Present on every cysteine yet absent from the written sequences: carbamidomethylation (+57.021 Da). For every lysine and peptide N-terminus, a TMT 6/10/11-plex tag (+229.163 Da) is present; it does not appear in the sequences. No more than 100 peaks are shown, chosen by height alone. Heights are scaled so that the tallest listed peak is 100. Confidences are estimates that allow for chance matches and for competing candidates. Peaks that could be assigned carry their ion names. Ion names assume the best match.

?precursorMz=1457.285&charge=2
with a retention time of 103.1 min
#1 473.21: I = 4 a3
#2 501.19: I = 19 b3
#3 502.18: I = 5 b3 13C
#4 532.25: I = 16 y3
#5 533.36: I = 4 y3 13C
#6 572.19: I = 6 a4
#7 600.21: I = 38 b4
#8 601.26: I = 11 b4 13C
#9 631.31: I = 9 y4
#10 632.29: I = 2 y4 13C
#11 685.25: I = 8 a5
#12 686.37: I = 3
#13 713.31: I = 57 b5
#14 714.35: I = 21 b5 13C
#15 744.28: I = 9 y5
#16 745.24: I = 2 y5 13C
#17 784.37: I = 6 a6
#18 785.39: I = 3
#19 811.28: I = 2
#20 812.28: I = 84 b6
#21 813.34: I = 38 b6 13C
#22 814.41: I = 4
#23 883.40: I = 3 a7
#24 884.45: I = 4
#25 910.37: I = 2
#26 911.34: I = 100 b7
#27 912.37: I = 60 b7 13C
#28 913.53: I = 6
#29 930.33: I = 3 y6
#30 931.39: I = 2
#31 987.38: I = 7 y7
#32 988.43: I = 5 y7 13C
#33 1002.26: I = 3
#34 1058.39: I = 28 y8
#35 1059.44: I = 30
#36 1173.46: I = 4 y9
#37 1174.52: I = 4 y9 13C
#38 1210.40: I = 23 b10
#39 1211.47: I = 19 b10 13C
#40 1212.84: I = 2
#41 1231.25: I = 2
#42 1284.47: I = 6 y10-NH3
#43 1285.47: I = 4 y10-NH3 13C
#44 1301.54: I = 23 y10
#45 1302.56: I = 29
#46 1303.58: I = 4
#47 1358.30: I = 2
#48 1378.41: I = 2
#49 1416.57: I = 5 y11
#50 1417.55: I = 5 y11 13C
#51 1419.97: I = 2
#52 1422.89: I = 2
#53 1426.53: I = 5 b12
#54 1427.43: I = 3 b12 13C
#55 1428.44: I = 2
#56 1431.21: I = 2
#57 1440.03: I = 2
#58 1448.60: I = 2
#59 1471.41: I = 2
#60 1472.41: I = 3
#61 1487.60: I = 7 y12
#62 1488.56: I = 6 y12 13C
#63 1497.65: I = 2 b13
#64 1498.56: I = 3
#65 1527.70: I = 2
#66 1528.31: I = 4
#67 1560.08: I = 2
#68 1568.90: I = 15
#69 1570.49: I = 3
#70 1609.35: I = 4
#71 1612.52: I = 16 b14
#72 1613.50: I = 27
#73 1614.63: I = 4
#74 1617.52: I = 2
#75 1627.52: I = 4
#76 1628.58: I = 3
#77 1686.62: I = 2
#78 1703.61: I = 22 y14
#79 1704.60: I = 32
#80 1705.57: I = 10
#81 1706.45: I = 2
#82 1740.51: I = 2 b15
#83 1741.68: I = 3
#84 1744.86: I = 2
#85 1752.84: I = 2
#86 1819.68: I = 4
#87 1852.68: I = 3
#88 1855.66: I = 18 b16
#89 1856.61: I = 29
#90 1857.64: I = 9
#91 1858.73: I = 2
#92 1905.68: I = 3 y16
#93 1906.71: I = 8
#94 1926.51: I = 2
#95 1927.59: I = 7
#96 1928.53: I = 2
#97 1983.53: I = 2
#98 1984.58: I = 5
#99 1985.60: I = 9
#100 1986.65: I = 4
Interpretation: GDVVLVVPSDSEADQDAGWLVGVK - almost certain, 99%
Backbone bonds with an ion: 17 of 23
Measured neutral mass: 2912.555 Da

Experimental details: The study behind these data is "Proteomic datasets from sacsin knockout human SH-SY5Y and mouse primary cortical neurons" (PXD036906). Source organism: Mus musculus. Lysates acetone precipitated, reduced, alkylated, trypsin digested, TMT labelled and mixed, high pH reversed-phase fractionated into 24 concatenated fractions; nanoLC C18 on Orbitrap Fusion Lumos in SPS-MS3 mode. Proteins were proteolysed with trypsin. Ions fragmented via CID. Fragment tolerance: 0.5 m/z.